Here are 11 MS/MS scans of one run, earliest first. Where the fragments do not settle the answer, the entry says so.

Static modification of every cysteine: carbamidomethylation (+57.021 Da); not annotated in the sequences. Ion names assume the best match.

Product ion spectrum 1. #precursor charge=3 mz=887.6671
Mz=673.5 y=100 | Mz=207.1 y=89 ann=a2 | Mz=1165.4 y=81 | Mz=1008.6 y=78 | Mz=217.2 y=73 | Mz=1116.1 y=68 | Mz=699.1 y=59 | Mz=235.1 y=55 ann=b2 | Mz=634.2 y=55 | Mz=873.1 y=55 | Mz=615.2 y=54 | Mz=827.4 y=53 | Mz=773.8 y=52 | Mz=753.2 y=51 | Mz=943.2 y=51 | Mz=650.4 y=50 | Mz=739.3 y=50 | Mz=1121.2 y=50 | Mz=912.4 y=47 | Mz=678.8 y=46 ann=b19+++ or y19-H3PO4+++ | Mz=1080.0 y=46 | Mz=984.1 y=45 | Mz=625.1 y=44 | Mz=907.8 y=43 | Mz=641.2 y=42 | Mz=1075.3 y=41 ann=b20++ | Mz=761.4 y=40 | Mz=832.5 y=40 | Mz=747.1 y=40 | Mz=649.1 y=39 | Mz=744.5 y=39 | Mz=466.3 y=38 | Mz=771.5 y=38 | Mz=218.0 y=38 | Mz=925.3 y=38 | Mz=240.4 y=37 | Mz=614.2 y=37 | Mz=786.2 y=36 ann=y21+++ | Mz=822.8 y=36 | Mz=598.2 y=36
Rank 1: FSAGS(ph)GSESHTESSRSDDEDS(ph)QAK (speculative); or FSAGSGSESHTESS(ph)RSDDEDS(ph)QAK (speculative); or FSAGSGSES(ph)HTESSRSDDEDS(ph)QAK (speculative); or FSAGSGSESHTES(ph)SRSDDEDS(ph)QAK (speculative)
The doubt is over which residue is modified.

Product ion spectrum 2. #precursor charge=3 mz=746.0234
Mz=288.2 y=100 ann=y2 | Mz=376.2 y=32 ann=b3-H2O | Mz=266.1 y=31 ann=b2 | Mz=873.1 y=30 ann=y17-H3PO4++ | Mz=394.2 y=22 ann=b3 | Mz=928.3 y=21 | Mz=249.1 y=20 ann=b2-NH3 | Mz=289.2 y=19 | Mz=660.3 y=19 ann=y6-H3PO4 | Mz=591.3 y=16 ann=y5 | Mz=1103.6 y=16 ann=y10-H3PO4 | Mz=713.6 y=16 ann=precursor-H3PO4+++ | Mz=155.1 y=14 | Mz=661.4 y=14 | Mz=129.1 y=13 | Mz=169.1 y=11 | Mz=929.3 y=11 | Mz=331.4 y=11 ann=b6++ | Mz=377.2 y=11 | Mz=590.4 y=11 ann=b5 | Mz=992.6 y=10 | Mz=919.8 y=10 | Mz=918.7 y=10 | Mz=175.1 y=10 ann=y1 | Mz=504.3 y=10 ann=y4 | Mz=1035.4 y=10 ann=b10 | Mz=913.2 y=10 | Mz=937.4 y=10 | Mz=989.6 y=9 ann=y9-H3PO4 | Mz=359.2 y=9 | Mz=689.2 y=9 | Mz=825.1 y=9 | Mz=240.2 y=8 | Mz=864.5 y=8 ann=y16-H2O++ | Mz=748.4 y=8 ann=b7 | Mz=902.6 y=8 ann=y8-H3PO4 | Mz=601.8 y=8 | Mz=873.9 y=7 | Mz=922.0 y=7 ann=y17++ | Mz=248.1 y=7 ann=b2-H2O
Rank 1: HQQPVASSTVNSNKS(ph)STDIR (fair); or HQQPVASSTVNSNKSS(ph)TDIR (speculative); or HQQPVASSTVNS(ph)NKSSTDIR (speculative)
The doubt is over which residue is modified.

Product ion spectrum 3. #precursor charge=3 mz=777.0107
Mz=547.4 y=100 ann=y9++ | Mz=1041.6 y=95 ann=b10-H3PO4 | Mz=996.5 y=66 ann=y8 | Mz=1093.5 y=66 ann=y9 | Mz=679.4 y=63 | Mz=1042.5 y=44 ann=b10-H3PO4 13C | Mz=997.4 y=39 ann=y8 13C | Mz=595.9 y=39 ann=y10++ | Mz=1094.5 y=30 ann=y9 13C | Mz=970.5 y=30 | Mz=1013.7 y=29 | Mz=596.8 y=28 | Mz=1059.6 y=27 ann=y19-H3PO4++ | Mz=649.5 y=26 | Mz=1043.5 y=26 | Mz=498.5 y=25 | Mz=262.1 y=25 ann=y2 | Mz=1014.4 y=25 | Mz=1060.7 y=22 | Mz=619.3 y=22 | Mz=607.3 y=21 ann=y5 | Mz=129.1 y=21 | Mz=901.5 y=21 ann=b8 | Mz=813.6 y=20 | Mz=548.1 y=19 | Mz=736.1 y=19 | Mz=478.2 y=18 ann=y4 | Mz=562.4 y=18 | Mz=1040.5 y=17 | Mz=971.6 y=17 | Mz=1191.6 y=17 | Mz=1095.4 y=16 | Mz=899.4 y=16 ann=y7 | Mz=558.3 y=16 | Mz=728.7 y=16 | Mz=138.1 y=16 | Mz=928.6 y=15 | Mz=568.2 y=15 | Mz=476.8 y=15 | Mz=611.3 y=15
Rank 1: ISESVRDNS(ph)APPPYEESESR (good); or IS(ph)ESVRDNSAPPPYEESESR (speculative)
The doubt is over which residue is modified.
Precursor error: +8.4 ppm; Intensity explained: 52%; Cleavages seen: 8 of 19

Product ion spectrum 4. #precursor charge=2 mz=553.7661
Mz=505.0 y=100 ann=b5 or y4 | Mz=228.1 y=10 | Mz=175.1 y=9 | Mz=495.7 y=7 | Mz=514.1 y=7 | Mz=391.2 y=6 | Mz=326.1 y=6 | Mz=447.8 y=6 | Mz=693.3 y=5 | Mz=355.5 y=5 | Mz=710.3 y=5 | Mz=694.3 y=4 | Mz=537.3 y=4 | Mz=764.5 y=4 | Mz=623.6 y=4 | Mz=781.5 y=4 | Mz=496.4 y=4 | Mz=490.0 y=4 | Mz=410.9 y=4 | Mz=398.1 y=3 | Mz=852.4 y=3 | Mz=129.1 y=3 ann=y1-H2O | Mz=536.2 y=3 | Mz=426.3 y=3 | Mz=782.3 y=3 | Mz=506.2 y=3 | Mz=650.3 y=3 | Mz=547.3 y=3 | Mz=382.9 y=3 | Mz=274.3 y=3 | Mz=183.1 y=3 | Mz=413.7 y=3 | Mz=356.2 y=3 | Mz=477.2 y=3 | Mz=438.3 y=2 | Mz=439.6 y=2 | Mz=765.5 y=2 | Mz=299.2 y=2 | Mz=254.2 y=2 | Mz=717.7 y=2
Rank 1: NSTDSPLMNK (tentative)

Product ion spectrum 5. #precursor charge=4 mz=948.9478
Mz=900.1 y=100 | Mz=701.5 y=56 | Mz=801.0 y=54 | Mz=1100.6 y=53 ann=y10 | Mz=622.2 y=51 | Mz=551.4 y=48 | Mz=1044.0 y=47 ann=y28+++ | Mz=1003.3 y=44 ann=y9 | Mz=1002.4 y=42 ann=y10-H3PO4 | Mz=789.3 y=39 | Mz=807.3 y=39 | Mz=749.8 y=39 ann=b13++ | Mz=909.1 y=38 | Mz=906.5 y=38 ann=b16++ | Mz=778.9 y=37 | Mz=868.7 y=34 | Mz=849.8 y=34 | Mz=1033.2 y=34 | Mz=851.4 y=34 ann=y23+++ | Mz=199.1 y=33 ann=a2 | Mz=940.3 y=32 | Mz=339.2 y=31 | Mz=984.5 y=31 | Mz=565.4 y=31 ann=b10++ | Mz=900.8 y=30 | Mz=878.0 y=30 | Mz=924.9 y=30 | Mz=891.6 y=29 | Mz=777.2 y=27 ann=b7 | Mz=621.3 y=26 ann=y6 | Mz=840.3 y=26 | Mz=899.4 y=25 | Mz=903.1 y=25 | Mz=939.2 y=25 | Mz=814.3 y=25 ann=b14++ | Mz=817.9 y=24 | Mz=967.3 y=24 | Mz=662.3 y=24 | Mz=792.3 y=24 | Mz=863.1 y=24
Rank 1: ILDHANLQSHLQQQGQM(ox)TSAHPLQPNST(ph)GGSMNR (tentative); or ILDHANLQSHLQQQGQM(ox)TSAHPLQPNSTGGS(ph)MNR (speculative); or ILDHANLQSHLQQQGQM(ox)TSAHPLQPNS(ph)TGGSMNR (speculative)
The doubt is over which residue is modified.

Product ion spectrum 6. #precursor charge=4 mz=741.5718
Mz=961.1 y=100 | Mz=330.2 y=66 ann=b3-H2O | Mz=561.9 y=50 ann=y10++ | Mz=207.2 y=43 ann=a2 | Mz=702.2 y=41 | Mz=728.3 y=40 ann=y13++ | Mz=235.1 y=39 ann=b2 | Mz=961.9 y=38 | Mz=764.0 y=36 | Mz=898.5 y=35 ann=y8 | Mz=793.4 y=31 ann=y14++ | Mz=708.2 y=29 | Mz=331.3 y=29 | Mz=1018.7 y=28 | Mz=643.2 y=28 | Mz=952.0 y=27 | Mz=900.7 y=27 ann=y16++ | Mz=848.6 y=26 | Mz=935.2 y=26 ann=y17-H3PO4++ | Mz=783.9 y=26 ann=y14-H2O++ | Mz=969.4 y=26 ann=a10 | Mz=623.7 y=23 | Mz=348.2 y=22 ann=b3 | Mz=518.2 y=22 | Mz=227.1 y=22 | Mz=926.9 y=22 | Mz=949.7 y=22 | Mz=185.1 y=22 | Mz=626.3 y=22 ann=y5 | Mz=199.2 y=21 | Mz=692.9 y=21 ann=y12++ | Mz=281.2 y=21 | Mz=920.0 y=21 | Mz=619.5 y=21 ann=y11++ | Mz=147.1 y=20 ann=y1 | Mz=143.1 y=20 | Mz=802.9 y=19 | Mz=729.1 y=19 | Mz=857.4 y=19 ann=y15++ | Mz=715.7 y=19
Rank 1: FSIIAGGS(ph)PSS(ph)SQEAFDSHGNTEHGRK (speculative); or FSIIAGGS(ph)PS(ph)SSQEAFDSHGNTEHGRK (speculative); or FSIIAGGS(ph)PSSS(ph)QEAFDSHGNTEHGRK (speculative); or FSIIAGGSPS(ph)S(ph)SQEAFDSHGNTEHGRK (speculative)
The doubt is over which residue is modified.

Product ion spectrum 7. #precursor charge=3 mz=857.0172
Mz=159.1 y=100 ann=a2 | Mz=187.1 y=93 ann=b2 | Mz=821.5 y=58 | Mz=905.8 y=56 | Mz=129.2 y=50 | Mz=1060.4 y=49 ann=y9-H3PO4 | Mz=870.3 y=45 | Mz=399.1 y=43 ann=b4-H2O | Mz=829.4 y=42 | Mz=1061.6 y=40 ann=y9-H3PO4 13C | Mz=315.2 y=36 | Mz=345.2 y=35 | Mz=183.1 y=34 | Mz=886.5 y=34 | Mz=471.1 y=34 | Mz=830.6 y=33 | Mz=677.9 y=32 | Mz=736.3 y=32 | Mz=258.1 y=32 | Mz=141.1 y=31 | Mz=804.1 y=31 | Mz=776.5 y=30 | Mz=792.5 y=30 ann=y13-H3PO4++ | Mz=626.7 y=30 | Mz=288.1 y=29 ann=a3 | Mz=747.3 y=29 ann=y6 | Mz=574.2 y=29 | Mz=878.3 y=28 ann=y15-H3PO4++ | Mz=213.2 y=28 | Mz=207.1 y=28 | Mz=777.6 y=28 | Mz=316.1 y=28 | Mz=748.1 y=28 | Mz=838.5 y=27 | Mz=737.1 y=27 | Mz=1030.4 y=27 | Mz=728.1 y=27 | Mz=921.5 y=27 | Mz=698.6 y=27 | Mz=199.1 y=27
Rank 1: DAETADIGDQS(ph)EVES(ph)DTEELKK (fair); or DAETADIGDQS(ph)EVESDT(ph)EELKK (speculative)
The doubt is over which residue is modified.

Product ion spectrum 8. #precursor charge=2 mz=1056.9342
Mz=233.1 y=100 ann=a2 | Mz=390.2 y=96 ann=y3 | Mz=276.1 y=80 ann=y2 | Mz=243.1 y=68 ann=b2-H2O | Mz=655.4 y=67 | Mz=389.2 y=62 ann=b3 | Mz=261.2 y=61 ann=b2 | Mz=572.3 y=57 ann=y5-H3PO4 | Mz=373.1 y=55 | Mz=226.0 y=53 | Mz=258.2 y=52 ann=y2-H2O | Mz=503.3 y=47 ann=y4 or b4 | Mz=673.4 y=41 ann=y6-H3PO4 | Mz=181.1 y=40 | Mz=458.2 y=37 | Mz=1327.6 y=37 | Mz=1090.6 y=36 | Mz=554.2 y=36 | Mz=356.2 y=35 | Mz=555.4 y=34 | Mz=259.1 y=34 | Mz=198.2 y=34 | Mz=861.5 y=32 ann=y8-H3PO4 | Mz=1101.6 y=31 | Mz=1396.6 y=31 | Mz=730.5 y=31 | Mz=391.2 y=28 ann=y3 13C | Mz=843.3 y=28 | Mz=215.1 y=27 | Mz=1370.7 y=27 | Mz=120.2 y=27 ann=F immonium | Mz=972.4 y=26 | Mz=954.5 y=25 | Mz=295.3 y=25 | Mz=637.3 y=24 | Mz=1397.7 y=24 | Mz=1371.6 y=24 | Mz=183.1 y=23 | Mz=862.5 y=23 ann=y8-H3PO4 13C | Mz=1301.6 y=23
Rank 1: IFQNPT(ph)DEESTTS(ph)LNEK (tentative); or IFQNPT(ph)DEES(ph)TTSLNEK (speculative); or IFQNPT(ph)DEESTT(ph)SLNEK (speculative); or IFQNPTDEES(ph)TTS(ph)LNEK (speculative)
The doubt is over which residue is modified.

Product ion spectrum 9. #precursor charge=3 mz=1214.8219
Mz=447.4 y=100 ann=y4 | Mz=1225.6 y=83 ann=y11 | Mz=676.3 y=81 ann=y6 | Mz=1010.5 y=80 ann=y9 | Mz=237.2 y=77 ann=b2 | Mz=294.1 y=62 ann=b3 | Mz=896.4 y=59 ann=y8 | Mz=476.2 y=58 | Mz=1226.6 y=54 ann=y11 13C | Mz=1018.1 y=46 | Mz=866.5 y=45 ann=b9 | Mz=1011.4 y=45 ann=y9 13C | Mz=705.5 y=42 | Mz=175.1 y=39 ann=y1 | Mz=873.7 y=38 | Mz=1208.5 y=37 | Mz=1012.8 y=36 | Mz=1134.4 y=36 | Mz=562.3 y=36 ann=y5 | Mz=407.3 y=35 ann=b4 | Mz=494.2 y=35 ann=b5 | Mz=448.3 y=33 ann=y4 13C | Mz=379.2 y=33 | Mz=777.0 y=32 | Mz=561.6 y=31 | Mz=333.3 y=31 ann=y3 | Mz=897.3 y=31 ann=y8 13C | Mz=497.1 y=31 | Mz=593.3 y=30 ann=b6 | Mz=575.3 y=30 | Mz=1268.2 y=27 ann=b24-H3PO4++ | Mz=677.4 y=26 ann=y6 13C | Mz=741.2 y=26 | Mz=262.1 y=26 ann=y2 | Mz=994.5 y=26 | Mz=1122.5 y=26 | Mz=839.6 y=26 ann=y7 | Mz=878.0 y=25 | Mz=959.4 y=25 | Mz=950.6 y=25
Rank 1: VHGISVSADFDS(ph)DNEDNEDGSFSQNGYNDNASR (tentative); or VHGISVSADFDSDNEDNEDGS(ph)FSQNGYNDNASR (speculative); or VHGISVS(ph)ADFDSDNEDNEDGSFSQNGYNDNASR (speculative); or VHGISVSADFDSDNEDNEDGSFS(ph)QNGYNDNASR (speculative)
The doubt is over which residue is modified.

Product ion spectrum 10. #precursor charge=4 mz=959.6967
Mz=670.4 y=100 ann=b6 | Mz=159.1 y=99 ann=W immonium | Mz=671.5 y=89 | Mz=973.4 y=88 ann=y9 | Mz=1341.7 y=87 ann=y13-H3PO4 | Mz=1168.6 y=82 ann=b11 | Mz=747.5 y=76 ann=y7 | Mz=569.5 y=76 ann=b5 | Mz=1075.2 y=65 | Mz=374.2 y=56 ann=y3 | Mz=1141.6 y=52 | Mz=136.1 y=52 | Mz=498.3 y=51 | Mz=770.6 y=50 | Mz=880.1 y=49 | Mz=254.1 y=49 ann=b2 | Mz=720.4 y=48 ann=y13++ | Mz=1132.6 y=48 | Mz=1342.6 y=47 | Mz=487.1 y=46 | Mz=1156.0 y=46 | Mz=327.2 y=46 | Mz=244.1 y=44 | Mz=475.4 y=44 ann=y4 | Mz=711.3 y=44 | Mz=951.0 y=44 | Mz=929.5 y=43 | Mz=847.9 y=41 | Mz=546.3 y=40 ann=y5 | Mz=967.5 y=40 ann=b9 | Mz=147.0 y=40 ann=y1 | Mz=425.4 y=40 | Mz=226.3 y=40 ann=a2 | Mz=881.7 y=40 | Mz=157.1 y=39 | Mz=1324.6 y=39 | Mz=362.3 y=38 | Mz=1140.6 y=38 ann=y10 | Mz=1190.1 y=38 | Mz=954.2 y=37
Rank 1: RPLSDTPISSNWNSPGITEENTPSDS(ph)PENSATNLK (fair); or RPLSDTPISSNWNS(ph)PGITEENTPSDSPENSATNLK (speculative); or RPLSDTPISSNWNSPGITEENTPS(ph)DSPENSATNLK (speculative)
The doubt is over which residue is modified.

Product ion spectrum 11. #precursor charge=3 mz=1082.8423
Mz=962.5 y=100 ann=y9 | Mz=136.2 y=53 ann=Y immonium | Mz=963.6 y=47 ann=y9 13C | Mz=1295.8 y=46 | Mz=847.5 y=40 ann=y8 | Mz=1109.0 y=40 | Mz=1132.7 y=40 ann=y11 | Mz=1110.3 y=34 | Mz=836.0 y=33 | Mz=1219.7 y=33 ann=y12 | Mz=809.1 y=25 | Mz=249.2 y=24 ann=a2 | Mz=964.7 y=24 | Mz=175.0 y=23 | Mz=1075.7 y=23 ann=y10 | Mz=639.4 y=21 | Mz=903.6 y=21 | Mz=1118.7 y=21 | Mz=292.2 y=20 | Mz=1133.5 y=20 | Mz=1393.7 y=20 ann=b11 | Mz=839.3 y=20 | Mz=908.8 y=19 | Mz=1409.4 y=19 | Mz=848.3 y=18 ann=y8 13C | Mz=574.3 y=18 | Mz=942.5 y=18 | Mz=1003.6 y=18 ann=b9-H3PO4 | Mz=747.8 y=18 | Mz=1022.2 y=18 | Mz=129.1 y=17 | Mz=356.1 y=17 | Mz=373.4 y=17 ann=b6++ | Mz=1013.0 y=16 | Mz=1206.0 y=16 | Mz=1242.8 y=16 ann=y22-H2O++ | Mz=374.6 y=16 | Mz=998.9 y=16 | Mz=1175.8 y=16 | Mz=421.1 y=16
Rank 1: IYT(ph)EASRSLYEYQLDDSGIDATTAQVTR (speculative); or IYTEAS(ph)RSLYEYQLDDSGIDATTAQVTR (speculative); or IYTEASRS(ph)LYEYQLDDSGIDATTAQVTR (speculative)
The doubt is over which residue is modified.

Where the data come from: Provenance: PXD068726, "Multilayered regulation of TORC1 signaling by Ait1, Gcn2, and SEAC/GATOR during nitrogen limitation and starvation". Sample origin: Saccharomyces cerevisiae. Protease: trypsin. Note that the instrument was Orbitrap Fusion Lumos. Fragment tolerance: 0.5 m/z.